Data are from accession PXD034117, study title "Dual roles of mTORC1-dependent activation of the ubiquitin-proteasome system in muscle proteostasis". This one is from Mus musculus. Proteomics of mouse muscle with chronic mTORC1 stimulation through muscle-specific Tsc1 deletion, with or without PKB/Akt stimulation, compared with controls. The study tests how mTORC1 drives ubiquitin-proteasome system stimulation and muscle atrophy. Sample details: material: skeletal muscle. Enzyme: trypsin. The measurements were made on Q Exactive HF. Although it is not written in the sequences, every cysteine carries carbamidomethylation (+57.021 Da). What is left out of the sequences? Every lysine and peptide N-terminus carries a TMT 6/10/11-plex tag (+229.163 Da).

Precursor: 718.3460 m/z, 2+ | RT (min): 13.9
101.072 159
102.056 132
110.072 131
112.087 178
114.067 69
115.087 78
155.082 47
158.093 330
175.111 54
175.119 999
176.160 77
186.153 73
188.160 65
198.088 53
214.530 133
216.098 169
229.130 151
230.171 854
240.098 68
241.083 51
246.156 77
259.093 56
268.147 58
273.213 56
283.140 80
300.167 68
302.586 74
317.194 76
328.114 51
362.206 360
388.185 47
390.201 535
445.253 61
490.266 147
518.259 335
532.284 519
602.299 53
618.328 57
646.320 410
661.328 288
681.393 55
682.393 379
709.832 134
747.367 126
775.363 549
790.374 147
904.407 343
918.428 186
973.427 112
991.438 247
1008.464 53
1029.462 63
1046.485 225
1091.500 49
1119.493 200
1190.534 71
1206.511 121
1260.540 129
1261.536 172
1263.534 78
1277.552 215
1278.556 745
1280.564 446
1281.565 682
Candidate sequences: {"CQQEESQAAR": 0.99}
Chemical formula: C53[13C]4H95N18[15N]O22S; Theoretical neutral mass: 1434.6724 Da; Matched intensity: 67%; Bonds covered: 9 of 9; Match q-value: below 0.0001
Matched peaks:
  175.119 y1
  246.156 y2
  317.194 y3
  445.253 y4
  532.284 y5
  661.328 y6
  790.374 y7
  918.428 y8
  1046.485 y9
  390.201 b1
  518.259 b2
  646.320 b3
  775.363 b4
  904.407 b5
  991.438 b6
  1119.493 b7
  1190.534 b8
  158.093 y1-NH3
  229.130 y2-NH3
  300.167 y3-NH3
  1029.462 y9-NH3
  973.427 b6-H2O
  362.206 a1
  490.266 a2
  618.328 a3
  747.367 a4
  1091.500 a7
  709.832 precursor-NH3++
  198.088 int SQ-H2O
  216.098 int SQ
  241.083 int EE-H2O
  259.093 int EE
  101.072 immonium Q
  102.056 immonium E
  112.087 immonium R-NH3
  230.171 cleaved tag